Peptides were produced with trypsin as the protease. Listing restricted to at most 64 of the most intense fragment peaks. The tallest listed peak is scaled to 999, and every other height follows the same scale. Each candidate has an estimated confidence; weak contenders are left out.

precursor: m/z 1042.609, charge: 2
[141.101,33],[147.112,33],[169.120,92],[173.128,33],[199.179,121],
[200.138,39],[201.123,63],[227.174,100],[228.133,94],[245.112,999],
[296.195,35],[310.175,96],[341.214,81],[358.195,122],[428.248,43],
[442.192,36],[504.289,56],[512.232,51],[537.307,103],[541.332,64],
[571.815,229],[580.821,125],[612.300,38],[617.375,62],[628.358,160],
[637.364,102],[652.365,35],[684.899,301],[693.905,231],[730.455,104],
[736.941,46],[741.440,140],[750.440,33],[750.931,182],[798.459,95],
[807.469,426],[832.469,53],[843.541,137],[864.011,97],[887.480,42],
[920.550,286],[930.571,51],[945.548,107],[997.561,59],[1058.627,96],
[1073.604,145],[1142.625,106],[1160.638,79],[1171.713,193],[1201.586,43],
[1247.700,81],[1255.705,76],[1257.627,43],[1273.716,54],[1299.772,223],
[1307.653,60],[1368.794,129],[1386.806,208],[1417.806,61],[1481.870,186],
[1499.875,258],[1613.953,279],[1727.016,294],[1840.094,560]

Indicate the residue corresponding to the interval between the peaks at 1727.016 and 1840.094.
The match is leucine or isoleucine (L/I): gap 113.078, residue mass 113.084.

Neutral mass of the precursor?
Mass (neutral) 2083.203 Da, computed as (m/z − 1.00728) × 2.

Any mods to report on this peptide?
No, there is none to report.

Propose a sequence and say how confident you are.
ILPVGIHISQLQSILNLPE (0.98)

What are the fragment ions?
{"y2": 245.112, "b17": 1840.094, "b13-H2O^2": 684.899, "b16": 1727.016, "b17^2": 920.550, "b14": 1499.875, "b13^2": 693.905, "b12": 1299.772, "b13": 1386.806, "b11": 1171.713, "b14-H2O": 1481.870, "b14-H2O^2": 741.440, "b8": 843.541, "b13-H2O": 1368.794, "y3": 358.195, "a2": 199.179, "b7": 730.455, "b2": 227.174, "b16^2": 864.011, "b10": 1058.627, "internal-LN": 228.133, "internal-ILN": 341.214, "internal-IS": 201.123, "internal-PVGIHI": 617.375, "internal-PVGIH": 504.289, "b9": 930.571, "internal-SILN": 428.248, "internal-LN-CO": 200.138, "b14^2": 750.440, "internal-IS-CO": 173.128}

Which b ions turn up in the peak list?
b2, b7, b8, b9, b10, b11, b12, b13, b14, b16 and b17.

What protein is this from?
Alpha,alpha-trehalose-phosphate synthase [UDP-forming] 5 (TPS5, O23617), residues 301 to 319.

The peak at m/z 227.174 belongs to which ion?
You are looking at b2 at m/z 227.174, which corresponds to the first 2 residues (IL), charge 1+.

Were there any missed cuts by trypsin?
No.